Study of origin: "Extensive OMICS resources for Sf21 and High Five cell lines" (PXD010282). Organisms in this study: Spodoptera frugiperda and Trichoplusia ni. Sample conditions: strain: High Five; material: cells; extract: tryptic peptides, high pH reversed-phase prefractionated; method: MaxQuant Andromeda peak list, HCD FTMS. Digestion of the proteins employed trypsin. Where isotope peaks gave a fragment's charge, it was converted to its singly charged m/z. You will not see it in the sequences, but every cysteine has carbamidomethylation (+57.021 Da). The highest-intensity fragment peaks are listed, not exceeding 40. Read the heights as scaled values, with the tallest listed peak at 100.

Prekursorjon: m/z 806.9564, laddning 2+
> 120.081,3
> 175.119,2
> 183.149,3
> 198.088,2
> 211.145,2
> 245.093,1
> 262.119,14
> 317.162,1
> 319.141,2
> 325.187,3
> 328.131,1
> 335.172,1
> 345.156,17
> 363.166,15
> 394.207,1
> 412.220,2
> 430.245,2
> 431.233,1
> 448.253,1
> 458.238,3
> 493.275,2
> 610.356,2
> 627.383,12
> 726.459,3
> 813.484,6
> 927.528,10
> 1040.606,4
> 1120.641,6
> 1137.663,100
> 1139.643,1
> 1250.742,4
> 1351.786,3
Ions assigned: {"175.12": "y(1)", "627.38": "y(5)", "813.48": "y(7)", "927.53": "y(8)", "1040.61": "y(9)", "1137.66": "y(10)", "1250.74": "y(11)", "1351.79": "y(12)", "262.12": "b(2)", "363.17": "b(3)", "610.36": "y(5)-NH3", "1120.64": "y(10)-NH3", "245.09": "b(2)-NH3", "345.16": "b(3)-H2O", "458.24": "b(4)-H2O", "335.17": "a(3)", "183.15": "internal LP-CO", "211.15": "internal LP", "325.19": "internal PLN", "412.22": "internal PLNS", "120.08": "immonium F"}
Proposed sequence: FNTLPLNSVPEILR - confident
Modified residues: none; Monoisotopic mass: 1611.8984 Da; Explained intensity: 93%; Protein: RNA helicase (LOC113493794, A0A7E5VHD5); Protein's organism: Trichoplusia ni; Precursor neutral mass: 1611.898 Da